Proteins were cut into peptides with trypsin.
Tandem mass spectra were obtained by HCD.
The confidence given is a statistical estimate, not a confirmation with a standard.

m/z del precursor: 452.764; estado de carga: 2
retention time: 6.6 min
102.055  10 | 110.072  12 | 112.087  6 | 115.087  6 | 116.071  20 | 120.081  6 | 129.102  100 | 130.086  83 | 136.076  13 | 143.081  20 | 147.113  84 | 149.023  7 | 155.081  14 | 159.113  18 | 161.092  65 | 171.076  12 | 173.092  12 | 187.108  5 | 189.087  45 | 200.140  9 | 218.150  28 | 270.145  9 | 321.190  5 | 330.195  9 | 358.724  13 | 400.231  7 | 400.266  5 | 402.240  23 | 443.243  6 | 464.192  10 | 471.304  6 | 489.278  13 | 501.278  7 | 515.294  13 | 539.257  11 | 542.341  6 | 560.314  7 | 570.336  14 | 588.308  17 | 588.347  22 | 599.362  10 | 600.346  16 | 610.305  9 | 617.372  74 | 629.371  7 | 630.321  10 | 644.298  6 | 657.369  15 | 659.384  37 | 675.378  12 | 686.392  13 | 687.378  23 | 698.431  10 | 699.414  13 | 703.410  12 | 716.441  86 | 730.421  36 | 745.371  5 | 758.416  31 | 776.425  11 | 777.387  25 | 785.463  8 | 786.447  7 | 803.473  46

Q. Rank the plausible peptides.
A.
1. TSVGRSVAK (very high, 99%)

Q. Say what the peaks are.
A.
112.087: R-17 immonium
129.102: y1-18
130.086: y1-17
147.113: y1
159.113: int. SV-28
161.092: a2
171.076: b2-18
187.108: int. SV
189.087: b2
200.140: y2-18
218.150: y2
270.145: b3-18
358.724: y7^2+
400.231: int. SVGR
402.240: y8^2+
501.278: b5
542.341: y5-18
560.314: a6
588.308: b6
599.362: y6-18
600.346: y6-17
617.372: y6
659.384: a7
687.378: b7
698.431: y7-18
699.414: y7-17
716.441: y7
730.421: a8
758.416: b8
785.463: y8-18
786.447: y8-17
803.473: y8

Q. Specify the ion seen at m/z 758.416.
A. The m/z 758.416 peak is b8, meaning the first 8 residues (TSVGRSVA), charge 1+.

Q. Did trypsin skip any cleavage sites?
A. 1, on the C-terminal side of R5.